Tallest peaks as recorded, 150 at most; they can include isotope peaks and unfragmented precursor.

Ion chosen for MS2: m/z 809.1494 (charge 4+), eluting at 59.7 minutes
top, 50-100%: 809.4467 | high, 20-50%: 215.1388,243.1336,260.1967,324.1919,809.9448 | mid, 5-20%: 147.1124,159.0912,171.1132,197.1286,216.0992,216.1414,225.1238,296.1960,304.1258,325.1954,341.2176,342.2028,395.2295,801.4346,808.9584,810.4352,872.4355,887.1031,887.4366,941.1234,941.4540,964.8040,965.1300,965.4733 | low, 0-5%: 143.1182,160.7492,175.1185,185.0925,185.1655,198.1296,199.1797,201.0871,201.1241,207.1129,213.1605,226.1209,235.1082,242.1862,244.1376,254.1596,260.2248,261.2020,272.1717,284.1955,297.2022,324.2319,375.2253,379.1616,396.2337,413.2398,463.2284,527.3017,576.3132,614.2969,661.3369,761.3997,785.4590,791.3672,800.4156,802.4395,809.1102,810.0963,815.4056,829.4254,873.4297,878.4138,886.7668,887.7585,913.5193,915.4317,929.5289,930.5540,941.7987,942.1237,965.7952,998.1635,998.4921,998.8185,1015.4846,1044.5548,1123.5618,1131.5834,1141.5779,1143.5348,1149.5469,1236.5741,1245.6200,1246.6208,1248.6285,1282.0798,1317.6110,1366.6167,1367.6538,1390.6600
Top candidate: ELVAYSQYPRPADSPQWNSDKPSLEDIK
Confidence: 0.90
Modified residues: none
Calculated monoisotopic mass: 3232.5677 Da
Error: +0.3 ppm
Share of listed intensity explained: 54%
Bond coverage: 13 of 27
Source protein: Iduronate 2-sulfatase (IDS, A0AAA9SE69)
Protein positions: 456-483
Peak annotations:
int VA-CO	143.12
y1	147.11
immonium W	159.09
int VA	171.11
int SP	185.09
int LV-CO	185.17
int SL	201.12
int AY-CO	207.11
int LV	213.16
a2	215.14
int SQ	216.10
a2 13C	216.14
b2-H2O	225.12
int PQ	226.12
int AY	235.11
y2-H2O	242.19
b2	243.13
b2 13C	244.14
int PR	254.16
y2	260.20
y2 13C	261.20
int LVA	284.20
b3-H2O	324.19
int RPA	325.20
b3	342.20
y3	375.23
int YSQ	379.16
b4-H2O	395.23
b4-H2O 13C	396.23
b4	413.24
b5	576.31
y7	801.43
y7 13C	802.44
y15^2+	872.44
y23^3+	886.77
y23^3+ 13C	887.10
y23^3+ 13C2	887.44
y8	929.53
y24^3+	941.12
y24^3+ 13C	941.45
y25^3+	964.80
y25^3+ 13C	965.13
y9	1044.55
y10	1131.58
y11	1245.62
y11 13C	1246.62

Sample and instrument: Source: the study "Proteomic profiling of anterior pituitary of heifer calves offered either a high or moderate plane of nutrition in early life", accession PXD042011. The sample was obtained from Bos taurus. Sample details: material: anterior pituitary; time: 21 weeks of age. The enzyme used for digestion was trypsin. Instrument: Q Exactive HF (fragmentation by HCD).